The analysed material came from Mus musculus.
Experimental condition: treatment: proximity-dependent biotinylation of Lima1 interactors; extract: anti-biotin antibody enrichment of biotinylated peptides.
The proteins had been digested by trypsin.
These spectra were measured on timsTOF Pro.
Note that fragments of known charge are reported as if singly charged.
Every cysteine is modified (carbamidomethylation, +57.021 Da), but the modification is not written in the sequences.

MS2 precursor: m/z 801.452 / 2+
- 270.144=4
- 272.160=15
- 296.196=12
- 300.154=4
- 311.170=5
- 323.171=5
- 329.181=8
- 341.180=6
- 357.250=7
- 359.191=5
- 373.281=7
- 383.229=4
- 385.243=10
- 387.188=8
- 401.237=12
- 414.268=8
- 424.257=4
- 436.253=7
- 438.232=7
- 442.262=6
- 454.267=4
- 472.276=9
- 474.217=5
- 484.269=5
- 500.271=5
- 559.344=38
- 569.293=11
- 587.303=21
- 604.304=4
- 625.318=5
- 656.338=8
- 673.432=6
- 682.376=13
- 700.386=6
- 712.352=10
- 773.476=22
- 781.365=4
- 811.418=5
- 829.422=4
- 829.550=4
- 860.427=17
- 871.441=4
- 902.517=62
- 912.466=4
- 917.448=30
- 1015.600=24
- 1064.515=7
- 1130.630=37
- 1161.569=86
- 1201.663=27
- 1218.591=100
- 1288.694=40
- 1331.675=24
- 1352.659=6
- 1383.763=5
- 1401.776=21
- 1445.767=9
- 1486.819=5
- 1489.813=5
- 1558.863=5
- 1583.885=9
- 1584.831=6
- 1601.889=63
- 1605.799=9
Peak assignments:
373.28: y3+
559.34: y5+
773.48: y7+
902.52: y8+
1015.60: y9+
1130.63: y10+
1201.66: y11+
1288.69: y12+
1401.78: y13+
401.24: b4+
472.28: b5+
587.30: b6+
700.39: b7+
829.42: b8+
1383.76: y13-H2O+
296.20: b3-H2O+
383.23: b4-H2O+
454.27: b5-H2O+
569.29: b6-H2O+
682.38: b7-H2O+
811.42: b8-H2O+
912.47: b9-H2O+
1601.89: prec+
272.16: int. ISA
300.15: int. ADI
359.19: int. SISA
387.19: int. ISAD
Call: LSISADIETIGEILK
Assignment confidence: 99%
Modifications: none
Backbone bonds with an ion: 9 of 14
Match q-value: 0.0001
Protein match: Heterogeneous nuclear ribonucleoprotein K (Hnrnpk, P61979)
Location: 88-102
Cleavage: one end was not made by the enzyme